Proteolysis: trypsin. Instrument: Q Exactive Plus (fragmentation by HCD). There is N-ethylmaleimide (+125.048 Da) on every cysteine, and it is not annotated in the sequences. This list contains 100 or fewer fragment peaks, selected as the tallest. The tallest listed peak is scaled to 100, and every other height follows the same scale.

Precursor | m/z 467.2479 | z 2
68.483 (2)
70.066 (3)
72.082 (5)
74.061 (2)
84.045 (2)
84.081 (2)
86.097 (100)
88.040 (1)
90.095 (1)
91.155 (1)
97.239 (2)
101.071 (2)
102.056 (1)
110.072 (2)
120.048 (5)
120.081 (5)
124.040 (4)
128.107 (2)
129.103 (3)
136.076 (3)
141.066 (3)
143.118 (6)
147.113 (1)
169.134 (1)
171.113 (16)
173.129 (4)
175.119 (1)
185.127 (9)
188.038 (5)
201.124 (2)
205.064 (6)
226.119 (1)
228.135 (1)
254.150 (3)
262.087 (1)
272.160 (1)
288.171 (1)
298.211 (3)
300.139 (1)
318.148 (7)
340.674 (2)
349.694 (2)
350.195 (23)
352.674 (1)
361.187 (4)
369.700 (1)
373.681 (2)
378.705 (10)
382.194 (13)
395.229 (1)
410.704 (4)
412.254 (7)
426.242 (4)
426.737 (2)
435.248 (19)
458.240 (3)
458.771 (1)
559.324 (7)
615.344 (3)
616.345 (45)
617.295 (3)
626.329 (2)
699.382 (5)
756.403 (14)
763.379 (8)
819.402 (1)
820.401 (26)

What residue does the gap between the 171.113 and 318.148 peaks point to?
The residue mass of methionine (M) with oxidation is 147.035, which matches the gap of 147.035.

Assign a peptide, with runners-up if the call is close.
LGM(ox)GFNLR(+10)
How sure: high, 99%
Could also be: n/a

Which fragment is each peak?
Imm-L/I at 86.10 | y5 at 616.35 | y7 at 820.40 | y6-CH4SO++ at 350.20 | p-CH4SO++ at 435.25 | b2 at 171.11 | y7-CH4SO at 756.40 | y6++ at 382.19 | y7-CH4SO++ at 378.71 | y1 at 185.13 | y6 at 763.38 | y3 at 412.25 | b3 at 318.15 | y4 at 559.32 | a2 at 143.12 | int. GM(ox) at 205.06 | y6-CH4SO at 699.38 | Imm-F at 120.08 | y7++ at 410.70 | y2 at 298.21 | b3-CH4SO at 254.15 | p-H2O++ at 458.24 | y6-NH3++ at 373.68 | y3-NH3 at 395.23 | b3-H2O at 300.14 | int. NL at 228.14 | int. GM(ox)G at 262.09

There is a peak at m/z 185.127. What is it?
m/z 185.127 corresponds to y1, i.e. the last residue (R), charge 1+.